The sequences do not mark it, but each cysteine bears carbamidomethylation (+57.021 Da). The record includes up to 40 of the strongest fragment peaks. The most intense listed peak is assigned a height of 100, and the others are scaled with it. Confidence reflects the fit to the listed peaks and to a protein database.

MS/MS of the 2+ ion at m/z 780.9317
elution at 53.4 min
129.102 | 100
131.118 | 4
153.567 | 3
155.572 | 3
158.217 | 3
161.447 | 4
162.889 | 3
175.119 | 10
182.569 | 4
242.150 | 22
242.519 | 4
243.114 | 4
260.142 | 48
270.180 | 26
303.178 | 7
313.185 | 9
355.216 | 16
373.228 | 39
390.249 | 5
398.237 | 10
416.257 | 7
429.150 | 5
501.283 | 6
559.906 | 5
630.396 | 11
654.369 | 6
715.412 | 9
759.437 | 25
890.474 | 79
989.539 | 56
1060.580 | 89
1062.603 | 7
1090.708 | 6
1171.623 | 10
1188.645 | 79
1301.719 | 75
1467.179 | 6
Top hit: MKLQAVMETLLQR, 99%
Formula: C67H121N19O19S2 | Theoretical neutral mass: 1559.8528 Da | Mass error: -2.5 ppm | Intensity explained: 75% | Backbone bonds with an ion: 11 of 12 | Protein match: AT-rich interactive domain-containing protein 3A (ARID3A, Q99856) | Residues: 1-13 | Protein's organism: Homo sapiens | Residues the ladder does not order: T9-L10
Peak assignments: 175.12 y(1); 242.15 LQ internal; 243.11 b(2)-NH3; 260.14 b(2); 303.18 y(2); 313.19 LQA internal; 355.22 b(3)-H2O; 373.23 b(3); 416.26 y(3); 501.28 b(4); 630.40 y(5); 654.37 b(6)-NH3; 715.41 y(12)²⁺; 759.44 y(6); 890.47 y(7); 989.54 y(8); 1060.58 y(9); 1171.62 y(10)-NH3; 1188.65 y(10); 1301.72 y(11)

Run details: The sample material stems from Homo sapiens. The protein sample was treated with trypsin for digestion. Fragmentation used: HCD.